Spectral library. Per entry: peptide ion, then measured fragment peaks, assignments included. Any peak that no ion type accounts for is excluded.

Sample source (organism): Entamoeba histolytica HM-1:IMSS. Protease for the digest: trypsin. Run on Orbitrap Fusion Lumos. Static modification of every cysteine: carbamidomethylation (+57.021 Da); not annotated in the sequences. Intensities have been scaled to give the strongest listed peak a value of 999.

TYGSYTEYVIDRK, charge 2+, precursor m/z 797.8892
237.123 999 a2
265.118 232 b2
303.214 175 y2
630.393 133 y5
665.835 144 y11 2+
793.456 243 y6
922.499 208 y7
1023.546 383 y8
1186.608 245 y9
1273.644 158 y10
1330.665 632 y11
Conf.: very strong, 99%